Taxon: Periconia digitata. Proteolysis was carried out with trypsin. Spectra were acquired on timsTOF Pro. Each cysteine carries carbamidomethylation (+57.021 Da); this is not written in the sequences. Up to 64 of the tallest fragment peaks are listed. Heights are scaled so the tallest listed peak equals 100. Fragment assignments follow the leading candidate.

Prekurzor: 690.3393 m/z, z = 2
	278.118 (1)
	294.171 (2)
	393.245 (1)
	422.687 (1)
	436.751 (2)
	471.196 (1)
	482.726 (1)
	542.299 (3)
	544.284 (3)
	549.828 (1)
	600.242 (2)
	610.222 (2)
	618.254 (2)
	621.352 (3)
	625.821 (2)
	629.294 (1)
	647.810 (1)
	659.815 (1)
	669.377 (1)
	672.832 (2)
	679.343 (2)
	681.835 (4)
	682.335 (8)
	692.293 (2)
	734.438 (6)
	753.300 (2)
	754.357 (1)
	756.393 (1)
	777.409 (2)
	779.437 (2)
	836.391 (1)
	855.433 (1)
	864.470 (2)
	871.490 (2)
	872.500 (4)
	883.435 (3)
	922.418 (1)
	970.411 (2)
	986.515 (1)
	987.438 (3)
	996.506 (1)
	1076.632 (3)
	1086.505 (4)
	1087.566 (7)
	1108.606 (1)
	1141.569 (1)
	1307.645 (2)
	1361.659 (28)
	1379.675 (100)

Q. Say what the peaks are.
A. 393.245 [y3 +VFK] | 621.352 [y5 +LD] | 734.438 [y6 +L] | 871.490 [y7 +H] | 986.515 [y8 +D] | 1087.566 [y9 +T] | 544.284 [y9 2+] | 625.821 [y10 2+ +Y] | 987.438 [b8] | 1086.505 [b9 +V] | 681.835 [precursor-NH3 2+] | 1379.675 [precursor]

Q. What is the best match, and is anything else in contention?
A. EYTDHLLDVFK, near certain

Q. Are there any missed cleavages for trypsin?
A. Zero missed sites.

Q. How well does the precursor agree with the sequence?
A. Expected m/z 690.3457; deviation -9.3 ppm.

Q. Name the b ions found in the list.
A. b8 and b9.